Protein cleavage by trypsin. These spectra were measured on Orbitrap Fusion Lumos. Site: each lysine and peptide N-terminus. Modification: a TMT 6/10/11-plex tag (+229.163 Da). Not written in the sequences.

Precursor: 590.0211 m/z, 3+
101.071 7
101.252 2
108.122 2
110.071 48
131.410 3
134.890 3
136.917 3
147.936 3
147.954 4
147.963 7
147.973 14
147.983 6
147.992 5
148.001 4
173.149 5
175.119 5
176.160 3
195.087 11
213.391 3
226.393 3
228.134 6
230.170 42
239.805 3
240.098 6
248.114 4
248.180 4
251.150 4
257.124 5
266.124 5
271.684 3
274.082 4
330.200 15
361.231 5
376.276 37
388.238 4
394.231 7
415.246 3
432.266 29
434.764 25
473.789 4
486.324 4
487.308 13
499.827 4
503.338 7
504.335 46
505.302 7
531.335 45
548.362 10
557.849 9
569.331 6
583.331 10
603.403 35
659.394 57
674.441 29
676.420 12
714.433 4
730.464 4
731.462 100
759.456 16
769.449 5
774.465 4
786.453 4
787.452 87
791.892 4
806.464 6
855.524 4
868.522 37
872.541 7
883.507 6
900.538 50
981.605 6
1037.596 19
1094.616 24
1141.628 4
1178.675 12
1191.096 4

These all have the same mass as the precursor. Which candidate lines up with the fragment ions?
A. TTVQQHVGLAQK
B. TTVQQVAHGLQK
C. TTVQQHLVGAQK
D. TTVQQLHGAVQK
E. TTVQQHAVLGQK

Option D. Number of matched b and y ions: 7 for A, 9 for B, 9 for C, 16 for D and 9 for E.

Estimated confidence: 99%
Assignments:
| m/z | ion |
|---|---|
| 376.276 | y1 |
| 504.335 | y2 |
| 603.403 | y3 |
| 674.441 | y4 |
| 731.462 | y5 |
| 868.522 | y6 |
| 434.764 | y6^2+ |
| 981.605 | y7 |
| 432.266 | b2 |
| 531.335 | b3 |
| 659.394 | b4 |
| 787.452 | b5 |
| 900.538 | b6 |
| 1037.596 | b7 |
| 1094.616 | b8 |
| 583.331 | b9^2+ |
| 486.324 | y2-H2O |
| 487.308 | y2-NH3 |
| 714.433 | y5-NH3 |
| 769.449 | b5-H2O |
| 883.507 | b6-NH3 |
| 503.338 | a3 |
| 759.456 | a5 |
| 872.541 | a6 |
| 195.087 | int HG |
| 228.134 | int VQ |
| 251.150 | int LH |
| 257.124 | int QQ |
| 266.124 | int HGA |
| 101.071 | immonium Q |
| 110.071 | immonium H |
| 230.170 | intact tag |